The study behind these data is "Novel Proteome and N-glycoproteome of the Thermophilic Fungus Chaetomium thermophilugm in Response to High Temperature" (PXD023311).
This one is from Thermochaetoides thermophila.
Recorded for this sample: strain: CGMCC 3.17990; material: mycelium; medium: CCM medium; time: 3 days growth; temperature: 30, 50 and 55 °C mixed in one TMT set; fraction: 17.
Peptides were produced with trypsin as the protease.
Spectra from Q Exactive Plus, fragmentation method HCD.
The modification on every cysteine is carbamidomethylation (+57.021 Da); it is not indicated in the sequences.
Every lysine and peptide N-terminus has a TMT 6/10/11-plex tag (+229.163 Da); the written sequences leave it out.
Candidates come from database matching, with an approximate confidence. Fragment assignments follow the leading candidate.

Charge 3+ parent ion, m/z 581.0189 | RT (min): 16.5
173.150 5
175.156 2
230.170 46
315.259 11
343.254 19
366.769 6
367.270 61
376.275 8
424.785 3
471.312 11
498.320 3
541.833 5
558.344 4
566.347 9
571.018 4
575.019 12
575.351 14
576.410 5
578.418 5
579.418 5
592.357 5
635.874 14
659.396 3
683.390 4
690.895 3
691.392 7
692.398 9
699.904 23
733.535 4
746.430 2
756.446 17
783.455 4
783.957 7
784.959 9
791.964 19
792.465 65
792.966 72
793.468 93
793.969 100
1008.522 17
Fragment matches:
376.275  y(1)
733.535  y(2)
367.270  y(2)^2
424.785  y(3)^2
498.320  y(4)^2
541.833  y(5)^2
592.357  y(6)^2
635.874  y(7)^2
699.904  y(8)^2
343.254  b(1)
471.312  b(2)
558.344  b(3)
659.396  b(4)
746.430  b(5)
1008.522  b(7)
683.390  b(8)^2
690.895  y(8)-H2O^2
691.392  y(8)-NH3^2
315.259  a(1)
575.019  precursor-H2O^3
230.170  tag ion
575.351  precursor-H2O^3 isotope
Matches:
1) LQSTSFDKK, 0.99
Modified residues: only the fixed ones | Formula: C70[13C]12H136N15[15N]3O22 | Precursor error: -2.4 ppm | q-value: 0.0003 | Neutral mass: 1740.035 Da | Residues the ladder does not order: none